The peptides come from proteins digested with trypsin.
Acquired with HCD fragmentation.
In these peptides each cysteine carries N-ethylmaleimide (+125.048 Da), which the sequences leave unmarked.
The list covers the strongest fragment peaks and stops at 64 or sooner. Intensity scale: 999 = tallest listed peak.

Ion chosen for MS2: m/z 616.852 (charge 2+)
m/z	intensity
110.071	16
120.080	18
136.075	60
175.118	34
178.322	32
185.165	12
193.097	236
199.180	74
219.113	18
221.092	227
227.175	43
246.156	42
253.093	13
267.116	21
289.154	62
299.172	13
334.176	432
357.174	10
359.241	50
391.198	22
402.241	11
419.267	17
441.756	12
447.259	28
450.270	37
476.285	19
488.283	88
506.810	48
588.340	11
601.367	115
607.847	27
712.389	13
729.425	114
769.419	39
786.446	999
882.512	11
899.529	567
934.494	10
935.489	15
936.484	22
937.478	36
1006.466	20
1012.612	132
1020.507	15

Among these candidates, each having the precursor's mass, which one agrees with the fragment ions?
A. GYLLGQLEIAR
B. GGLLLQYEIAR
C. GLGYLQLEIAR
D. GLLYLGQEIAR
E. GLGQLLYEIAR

Result: A, GYLLGQLEIAR. Matched b and y ions per candidate: 15 for A, 5 for B, 8 for C, 7 for D and 5 for E.

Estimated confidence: 0.99
Fragment annotation: 136.075: Y immonium; 175.118: y1; 193.097: a2; 199.180: int. LL-CO; 221.092: b2; 227.175: int. LL; 246.156: y2; 299.172: int. LGQ; 334.176: b3; 359.241: y3; 419.267: a4; 441.756: y8-NH3 2+; 447.259: b4; 450.270: y8 2+; 488.283: y4; 506.810: y9 2+; 588.340: y10 2+; 601.367: y5; 607.847: precursor-H2O 2+; 729.425: y6; 769.419: y7-NH3; 786.446: y7; 899.529: y8; 1012.612: y9